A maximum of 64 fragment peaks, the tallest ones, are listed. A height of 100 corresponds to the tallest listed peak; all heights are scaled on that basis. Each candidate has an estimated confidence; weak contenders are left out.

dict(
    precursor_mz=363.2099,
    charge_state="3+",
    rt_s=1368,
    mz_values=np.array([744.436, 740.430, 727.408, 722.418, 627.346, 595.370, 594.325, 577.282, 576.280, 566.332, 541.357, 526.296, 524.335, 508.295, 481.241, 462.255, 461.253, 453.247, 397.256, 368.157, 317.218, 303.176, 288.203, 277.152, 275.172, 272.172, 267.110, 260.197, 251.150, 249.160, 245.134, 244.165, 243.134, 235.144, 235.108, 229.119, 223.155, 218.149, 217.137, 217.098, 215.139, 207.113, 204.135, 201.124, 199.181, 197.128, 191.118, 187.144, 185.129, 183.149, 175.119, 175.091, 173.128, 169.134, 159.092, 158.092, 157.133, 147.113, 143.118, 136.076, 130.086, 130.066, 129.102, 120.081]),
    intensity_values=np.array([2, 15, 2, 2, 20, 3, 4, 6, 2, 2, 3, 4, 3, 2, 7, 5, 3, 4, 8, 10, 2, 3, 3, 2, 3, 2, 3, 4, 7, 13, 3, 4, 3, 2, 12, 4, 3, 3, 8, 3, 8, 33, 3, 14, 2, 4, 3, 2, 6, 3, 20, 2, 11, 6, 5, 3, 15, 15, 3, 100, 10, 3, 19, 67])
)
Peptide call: IAYLTEHLK
Confidence in the match: 0.99
Modifications: none
Theoretical neutral mass: 1086.6073 Da
Error: +0.5 ppm
Share of listed intensity explained: 44%
Cleavages seen: 7 of 8
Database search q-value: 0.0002
Measured neutral mass: 1086.608 Da
Residues whose order the peaks leave open: I1-A2
Labelled peaks: 147.113 y1 | 260.197 y2 | 397.256 y3 | 526.296 y4 | 627.346 y5 | 740.430 y6 | 185.129 b2 | 129.102 y1-H2O | 130.086 y1-NH3 | 722.418 y6-H2O | 462.255 b8-H2O^2 | 157.133 a2 | 368.157 TEH internal | 481.241 LTEH internal | 136.076 imm(Y)

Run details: Protease used: trypsin. Instrument: Q Exactive HF, HCD.